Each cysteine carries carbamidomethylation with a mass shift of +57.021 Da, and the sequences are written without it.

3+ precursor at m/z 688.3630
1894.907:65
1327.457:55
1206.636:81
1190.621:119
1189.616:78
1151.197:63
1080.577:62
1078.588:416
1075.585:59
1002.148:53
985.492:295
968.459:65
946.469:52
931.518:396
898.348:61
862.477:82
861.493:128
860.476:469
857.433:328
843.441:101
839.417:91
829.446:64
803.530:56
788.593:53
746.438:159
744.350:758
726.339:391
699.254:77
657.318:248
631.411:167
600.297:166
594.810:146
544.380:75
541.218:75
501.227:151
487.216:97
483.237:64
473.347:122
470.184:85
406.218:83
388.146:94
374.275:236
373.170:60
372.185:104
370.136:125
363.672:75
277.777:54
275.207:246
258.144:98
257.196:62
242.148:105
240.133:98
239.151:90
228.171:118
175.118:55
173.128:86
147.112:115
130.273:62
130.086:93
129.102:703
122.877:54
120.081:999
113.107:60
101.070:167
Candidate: KQEDVGSIQFANDSAVVKK, confident
PTMs: none
Precursor mass error: -1.1 ppm
Cleavages seen: 15 of 18
Observed mass: 2062.067 Da
Residues the ladder does not order: K1-D4
Labelled peaks:
1894.907:65 (unknown)
1327.457:55 (unknown)
1206.636:81 (y(11))
1190.621:119 (unknown)
1189.616:78 (y(11)-NH3)
1151.197:63 (unknown)
1080.577:62 (unknown)
1078.588:416 (y(10))
1075.585:59 (unknown)
1002.148:53 (unknown)
985.492:295 (b(9))
968.459:65 (b(9)-NH3)
946.469:52 (unknown)
931.518:396 (y(9))
898.348:61 (unknown)
862.477:82 (unknown)
861.493:128 (unknown)
860.476:469 (y(8))
857.433:328 (b(8))
843.441:101 (unknown)
839.417:91 (b(8)-H2O)
829.446:64 (unknown)
803.530:56 (unknown)
788.593:53 (unknown)
746.438:159 (y(7))
744.350:758 (b(7))
726.339:391 (b(7)-H2O)
699.254:77 (unknown)
657.318:248 (b(6))
631.411:167 (y(6))
600.297:166 (b(5))
594.810:146 (unknown)
544.380:75 (y(5))
541.218:75 (unknown)
501.227:151 (b(4))
487.216:97 (unknown)
483.237:64 (unknown)
473.347:122 (y(4))
470.184:85 (unknown)
406.218:83 (unknown)
388.146:94 (internal ANDS)
374.275:236 (y(3))
373.170:60 (internal DSAV)
372.185:104 (unknown)
370.136:125 (unknown)
363.672:75 (b(7)-H2O^2)
277.777:54 (unknown)
275.207:246 (y(2))
258.144:98 (internal GSI)
257.196:62 (y(2)-H2O)
242.148:105 (internal IQ)
240.133:98 (b(2)-NH3)
239.151:90 (b(2)-H2O)
228.171:118 (internal VK)
175.118:55 (unknown)
173.128:86 (unknown)
147.112:115 (y(1))
130.273:62 (unknown)
130.086:93 (y(1)-NH3)
129.102:703 (y(1)-H2O)
122.877:54 (unknown)
120.081:999 (unknown)
113.107:60 (unknown)
101.070:167 (immonium Q)

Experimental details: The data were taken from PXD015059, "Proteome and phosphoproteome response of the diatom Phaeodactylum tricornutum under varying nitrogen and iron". Recorded for this sample: organism: Phaeodactylum tricornutum; material: cells. Peptides were generated by digestion with trypsin. Spectrometer: LTQ Orbitrap Velos.